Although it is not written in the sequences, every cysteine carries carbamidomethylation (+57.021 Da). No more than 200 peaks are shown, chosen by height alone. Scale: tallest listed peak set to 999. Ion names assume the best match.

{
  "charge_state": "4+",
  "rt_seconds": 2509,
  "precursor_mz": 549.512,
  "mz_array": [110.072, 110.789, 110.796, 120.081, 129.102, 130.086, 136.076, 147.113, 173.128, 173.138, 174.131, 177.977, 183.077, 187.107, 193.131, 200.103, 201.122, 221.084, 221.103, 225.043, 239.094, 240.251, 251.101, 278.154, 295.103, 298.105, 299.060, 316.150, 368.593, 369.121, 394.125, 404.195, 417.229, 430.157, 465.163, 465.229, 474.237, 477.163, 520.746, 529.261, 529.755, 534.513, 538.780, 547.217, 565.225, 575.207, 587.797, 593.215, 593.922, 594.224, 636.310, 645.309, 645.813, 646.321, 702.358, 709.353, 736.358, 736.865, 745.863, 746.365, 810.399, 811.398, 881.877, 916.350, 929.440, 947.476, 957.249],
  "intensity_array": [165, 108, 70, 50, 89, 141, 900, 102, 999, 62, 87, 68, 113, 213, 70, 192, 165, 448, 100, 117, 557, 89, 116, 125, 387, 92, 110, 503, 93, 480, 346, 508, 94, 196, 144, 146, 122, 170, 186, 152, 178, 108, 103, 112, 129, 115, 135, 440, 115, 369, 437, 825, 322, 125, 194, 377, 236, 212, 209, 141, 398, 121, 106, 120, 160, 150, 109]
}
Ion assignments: 110.072 Imm-H, 129.102 y1-H2O, 130.086 y1-NH3, 136.076 Imm-Y, 147.113 y1, 173.128 internal-IS-CO, 174.131 internal-IS-CO isotope, 183.077 b2-NH3, 200.103 b2, 201.122 internal-IS, 278.154 y2, 298.105 b3-NH3, 316.150 internal-SLD, 394.125 internal-DDY, 404.195 y4-H2O, 430.157 b4, 465.229 y9-H2O++, 474.237 y9++, 529.261 y10-H2O++, 529.755 y10-NH3++, 565.225 a5, 575.207 b5-H2O, 587.797 y11++, 593.215 b5, 636.310 y12-H2O++, 645.309 y12++, 645.813 y12++ isotope, 709.353 y7, 736.358 y14-H2O++, 736.865 y14-H2O++ isotope, 810.399 y8, 811.398 y8 isotope, 929.440 y9-H2O, 947.476 y9
Proposed sequence: AQDDYISLDVQHTSSISGMK
ID confidence: near certain
Modified residues: none | Calculated monoisotopic mass: 2194.0212 Da | Bonds covered: 10 of 19 | Source protein: Intron Large complex component GCFC2 (GCFC2, P16383) | Protein positions: 152-171 | Organism: Homo sapiens | Neutral mass: 2194.019 Da | Residues the ladder does not order: A1-Q2, I6-L8, V10-Q11, S14-G18

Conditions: organism=Homo sapiens. The sample was digested using trypsin. The method of fragmentation was HCD.